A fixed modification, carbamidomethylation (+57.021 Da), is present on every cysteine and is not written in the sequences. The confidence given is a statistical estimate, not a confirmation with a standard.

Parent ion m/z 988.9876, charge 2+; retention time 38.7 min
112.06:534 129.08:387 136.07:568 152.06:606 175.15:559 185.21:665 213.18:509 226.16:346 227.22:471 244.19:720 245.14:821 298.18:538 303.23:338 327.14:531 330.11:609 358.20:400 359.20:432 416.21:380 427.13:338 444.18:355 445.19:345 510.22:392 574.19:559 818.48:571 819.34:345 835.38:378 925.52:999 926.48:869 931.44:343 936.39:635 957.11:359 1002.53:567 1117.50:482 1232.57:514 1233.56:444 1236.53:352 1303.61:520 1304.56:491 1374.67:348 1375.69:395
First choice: VLNEM(ox)AADDALSEAVREK, 99%
Modified residues: oxidation on M5
Elemental formula: C81H137N23O32S
Monoisotopic mass: 1975.9521 Da
Precursor error: +4.3 ppm
Share of listed intensity explained: 36%
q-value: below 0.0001
Precursor neutral mass: 1975.961 Da
Ions assigned:
112.06 534 unknown
129.08 387 y1-18
136.07 568 unknown
152.06 606 unknown
175.15 559 unknown
185.21 665 a2
213.18 509 b2
226.16 346 unknown
227.22 471 unknown
244.19 720 unknown
245.14 821 unknown
298.18 538 unknown
303.23 338 unknown
327.14 531 b3
330.11 609 unknown
358.20 400 unknown
359.20 432 unknown
416.21 380 unknown
427.13 338 unknown
444.18 355 unknown
445.19 345 unknown
510.22 392 unknown
574.19 559 unknown
818.48 571 y7
819.34 345 y7 M+1
835.38 378 unknown
925.52 999 unknown
926.48 869 unknown
931.44 343 y8
936.39 635 unknown
957.11 359 unknown
1002.53 567 y9
1117.50 482 y10
1232.57 514 y11
1233.56 444 y11 M+1
1236.53 352 unknown
1303.61 520 y12
1304.56 491 y12 M+1
1374.67 348 y13
1375.69 395 b13

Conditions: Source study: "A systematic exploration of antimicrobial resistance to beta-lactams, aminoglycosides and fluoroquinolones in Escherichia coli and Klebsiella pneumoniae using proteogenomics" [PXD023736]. This one is from Escherichia coli. Clinical Escherichia coli and Klebsiella pneumoniae isolates were profiled by whole genome sequencing, broth microdilution susceptibility testing and shotgun proteomics to see which antimicrobial resistance proteins can be detected by LC-MS/MS and explain resistance to beta-lactams, aminoglycosides and fluoroquinolones. Protein abundances, including porins, were compared between resistant and susceptible isolates. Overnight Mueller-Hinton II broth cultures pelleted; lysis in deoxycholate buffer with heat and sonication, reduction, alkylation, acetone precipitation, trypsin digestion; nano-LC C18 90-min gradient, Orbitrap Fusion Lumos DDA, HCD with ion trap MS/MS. Sample details: material: cell pellet; medium: Mueller-Hinton II broth; time: overnight culture. enzyme=trypsin. The spectra come from Orbitrap Fusion Lumos, and fragmentation was by HCD. Fragment tolerance: 0.5 m/z.